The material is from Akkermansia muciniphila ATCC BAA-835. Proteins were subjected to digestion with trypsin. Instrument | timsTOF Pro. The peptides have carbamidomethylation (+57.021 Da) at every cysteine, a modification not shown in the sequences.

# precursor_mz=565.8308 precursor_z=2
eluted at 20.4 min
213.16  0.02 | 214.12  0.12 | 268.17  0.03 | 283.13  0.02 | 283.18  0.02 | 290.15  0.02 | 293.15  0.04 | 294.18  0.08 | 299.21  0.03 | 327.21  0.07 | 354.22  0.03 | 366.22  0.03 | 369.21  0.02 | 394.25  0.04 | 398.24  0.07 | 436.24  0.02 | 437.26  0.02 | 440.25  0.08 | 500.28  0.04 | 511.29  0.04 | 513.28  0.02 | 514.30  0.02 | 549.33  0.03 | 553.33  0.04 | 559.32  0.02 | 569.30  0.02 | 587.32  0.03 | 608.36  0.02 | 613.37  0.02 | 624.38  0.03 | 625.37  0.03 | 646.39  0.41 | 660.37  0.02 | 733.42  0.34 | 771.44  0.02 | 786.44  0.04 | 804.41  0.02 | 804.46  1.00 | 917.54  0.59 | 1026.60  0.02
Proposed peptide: NVIASPLAAFK
Assignment confidence: secure, 99%
Runners-up: none close
Mods: none; Formula: C53H87N13O14; Intensity explained: 78%; Backbone bonds with an ion: 6 of 10; Protein: 6-phosphogluconate dehydrogenase NAD-binding (Amuc_1944, B2UNP1); Protein's organism: Akkermansia muciniphila; Observed mass: 1129.647 Da
Labelled peaks:
- y2+ +FK, 294.18
- y5+ +LAA, 549.33
- y6+ +P, 646.39
- y7+ +S, 733.42
- y8+ +A, 804.46
- y9+ +I, 917.54
- b2+ +NV, 214.12
- b4+ +IA, 398.24
- y8-H2O+, 786.44
- a3+, 299.21
- VI internal, 213.16
- AAF internal, 290.15
- IASP internal, 369.21
- PLAAF internal, 500.28